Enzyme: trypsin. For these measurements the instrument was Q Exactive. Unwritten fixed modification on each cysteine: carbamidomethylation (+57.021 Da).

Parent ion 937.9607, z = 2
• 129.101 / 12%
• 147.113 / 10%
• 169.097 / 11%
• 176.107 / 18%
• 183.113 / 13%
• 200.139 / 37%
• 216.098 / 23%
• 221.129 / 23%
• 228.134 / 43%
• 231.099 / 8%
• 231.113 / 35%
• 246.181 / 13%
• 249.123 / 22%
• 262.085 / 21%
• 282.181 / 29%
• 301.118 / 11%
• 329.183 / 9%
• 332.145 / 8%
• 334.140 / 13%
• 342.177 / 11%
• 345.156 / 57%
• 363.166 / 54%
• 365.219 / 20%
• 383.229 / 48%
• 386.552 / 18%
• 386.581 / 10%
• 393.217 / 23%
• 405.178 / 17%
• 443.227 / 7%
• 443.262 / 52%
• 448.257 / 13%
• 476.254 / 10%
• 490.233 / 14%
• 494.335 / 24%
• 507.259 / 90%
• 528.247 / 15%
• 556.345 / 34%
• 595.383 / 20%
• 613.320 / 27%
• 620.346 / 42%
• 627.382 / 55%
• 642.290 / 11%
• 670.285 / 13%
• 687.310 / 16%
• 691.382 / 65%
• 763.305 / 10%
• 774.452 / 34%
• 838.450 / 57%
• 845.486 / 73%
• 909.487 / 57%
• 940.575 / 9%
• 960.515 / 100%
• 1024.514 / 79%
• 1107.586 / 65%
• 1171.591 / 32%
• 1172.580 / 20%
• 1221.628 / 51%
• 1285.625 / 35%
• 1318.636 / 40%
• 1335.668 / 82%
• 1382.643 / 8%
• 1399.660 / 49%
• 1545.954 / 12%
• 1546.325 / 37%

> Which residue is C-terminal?
Lysine, i.e. K.

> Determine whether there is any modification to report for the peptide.
Yes - oxidation on M14.

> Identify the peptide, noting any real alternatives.
FTNLNNFDAFAINM[Oxidation]VK, probability 99%

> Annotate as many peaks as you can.
ion	m/z
y1 +K	147.113
y2 +V	246.181
y3 +M[Oxidation]	393.217
y4 +N	507.259
y5 +I	620.346
y6 +A	691.382
y7 +F	838.450
y8 +A	909.487
y9 +D	1024.514
y10 +F	1171.591
y11 +N	1285.625
y12 +N	1399.660
b2 +FT	249.123
b3 +N	363.166
b4 +L	476.254
y1-H2O	129.101
y4-CH4SO	443.262
y4-NH3	490.233
y5-CH4SO	556.345
y6-CH4SO	627.382
y7-CH4SO	774.452
y8-CH4SO	845.486
y9-CH4SO	960.515
y10-CH4SO	1107.586
y11-CH4SO	1221.628
y12-CH4SO	1335.668
y12-NH3	1382.643
b2-H2O	231.113
b3-H2O	345.156
b6-NH3	687.310
a2	221.129
a4	448.257
NL-CO internal	200.139
TN internal	216.098
NL internal	228.134
NM[Oxidation] internal	262.085
TNL internal	329.183
FDA internal	334.140
NLN internal	342.177
DAFA internal	405.178
TNLN internal	443.227

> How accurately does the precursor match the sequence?
Calculated m/z 937.9589 implies an error of +1.9 ppm.

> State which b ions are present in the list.
b2, b3 and b4.

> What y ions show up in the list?
y1, y2, y3, y4, y5, y6, y7, y8, y9, y10, y11 and y12.

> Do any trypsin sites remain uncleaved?
No, none.